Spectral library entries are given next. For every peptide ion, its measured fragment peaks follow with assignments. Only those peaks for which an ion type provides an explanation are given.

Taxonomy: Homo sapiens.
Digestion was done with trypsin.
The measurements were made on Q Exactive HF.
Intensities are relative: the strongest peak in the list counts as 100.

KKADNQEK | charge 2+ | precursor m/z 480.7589
129.10 100 y1-H2O+
130.09 4 y1-NH3+
147.11 4 y1+
240.17 4 b2-NH3+
257.20 3 b2+
416.71 13 y7++
472.25 4 parent-NH3++
518.26 21 y4+
633.29 13 y5+
704.32 79 y6+
832.42 34 y7+
Estimated confidence: high, 99%

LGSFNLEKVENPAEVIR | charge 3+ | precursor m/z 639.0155
102.06 9 E immonium
120.08 43 F immonium
143.12 9 a2+
171.11 35 b2+
175.12 33 y1+
200.14 13 int NL-CO
228.13 11 int NL
240.13 14 b3-H2O+
258.14 12 b3+
288.20 9 y2+
342.71 34 y6++
387.27 12 y3+
516.32 27 y4+
587.35 16 y5+
684.40 100 y6+
798.44 44 y7+
901.48 16 y16++
927.49 47 y8+
1026.55 40 y9+
1154.64 12 y10+
1283.69 11 y11+
Estimated confidence: high, 99%